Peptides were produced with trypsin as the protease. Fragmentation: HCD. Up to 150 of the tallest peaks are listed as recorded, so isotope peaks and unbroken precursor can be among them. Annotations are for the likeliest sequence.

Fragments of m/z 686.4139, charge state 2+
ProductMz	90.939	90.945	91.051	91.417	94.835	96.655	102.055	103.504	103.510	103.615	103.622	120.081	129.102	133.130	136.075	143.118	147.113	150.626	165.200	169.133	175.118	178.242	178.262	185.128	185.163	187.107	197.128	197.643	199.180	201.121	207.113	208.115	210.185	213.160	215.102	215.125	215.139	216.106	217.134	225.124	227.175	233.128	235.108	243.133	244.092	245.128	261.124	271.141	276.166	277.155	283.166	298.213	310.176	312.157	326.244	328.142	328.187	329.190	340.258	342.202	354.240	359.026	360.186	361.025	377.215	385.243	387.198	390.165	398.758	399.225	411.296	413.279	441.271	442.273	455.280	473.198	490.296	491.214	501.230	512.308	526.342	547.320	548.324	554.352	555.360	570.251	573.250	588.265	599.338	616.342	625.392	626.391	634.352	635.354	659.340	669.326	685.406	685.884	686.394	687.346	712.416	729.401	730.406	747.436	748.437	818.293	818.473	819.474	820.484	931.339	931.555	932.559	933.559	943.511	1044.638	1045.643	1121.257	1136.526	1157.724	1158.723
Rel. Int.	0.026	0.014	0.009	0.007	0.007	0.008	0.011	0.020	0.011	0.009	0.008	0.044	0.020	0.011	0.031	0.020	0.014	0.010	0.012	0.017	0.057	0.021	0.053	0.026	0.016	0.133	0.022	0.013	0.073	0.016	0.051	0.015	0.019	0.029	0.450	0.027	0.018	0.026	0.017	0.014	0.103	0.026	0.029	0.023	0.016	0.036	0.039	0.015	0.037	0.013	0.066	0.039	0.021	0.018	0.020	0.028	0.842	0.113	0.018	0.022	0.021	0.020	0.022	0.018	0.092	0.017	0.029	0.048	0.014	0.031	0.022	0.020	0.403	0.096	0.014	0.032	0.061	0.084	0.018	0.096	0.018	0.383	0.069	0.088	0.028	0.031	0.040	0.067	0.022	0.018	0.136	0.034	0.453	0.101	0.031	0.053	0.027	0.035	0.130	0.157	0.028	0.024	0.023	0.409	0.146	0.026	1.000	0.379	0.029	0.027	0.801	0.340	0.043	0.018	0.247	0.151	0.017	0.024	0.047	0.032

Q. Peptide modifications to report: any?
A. No modifications to list.

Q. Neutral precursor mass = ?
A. M = (m/z − 1.00728) × 2 = 1370.813 Da.

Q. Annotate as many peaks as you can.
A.
ion	m/z
y1	175.118
y2	276.166
y3	377.215
y4	490.296
y5	547.320
y6	634.352
y7	747.436
y8	818.473
y9	931.555
y10	1044.638
y11	1157.724
b2	215.102
b3	328.187
b4	441.271
b5	554.352
b6	625.392
y3-NH3	360.186
y6-H2O	616.342
b3-H2O	310.176
a2	187.107
a4	413.279
int IA	185.128
int VL-CO	185.163
int IT-H2O	197.128
int LL-CO	199.180
int LS	201.121
int VL	213.160
int IT	215.139
int LL	227.175
int LIA	298.213
int VLL	326.244
int LLI	340.258
int IALS	385.243
int LLIA	411.296
b2+i	216.106
b3+i	329.190
b4+i	442.273
y5+i	548.324
b5+i	555.360
b6+i	626.391
y6+i	635.354
y7+i	748.437
y8+i	819.474
y8+2i	820.484
y9+i	932.559
y9+2i	933.559
y10+i	1045.643
y11+i	1158.723

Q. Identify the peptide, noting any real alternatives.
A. DVLLIALSGITTR
Certainty: 0.99

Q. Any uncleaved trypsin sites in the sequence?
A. No, none.

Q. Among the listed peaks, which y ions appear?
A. y1, y2, y3, y4, y5, y6, y7, y8, y9, y10 and y11.

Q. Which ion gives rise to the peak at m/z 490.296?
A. The ion observed at m/z 490.296 is y4. It represents the last 4 residues (ITTR), charge 1+.

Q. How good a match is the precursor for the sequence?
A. The mass error is 0.0 ppm, as the calculated m/z is 686.4139.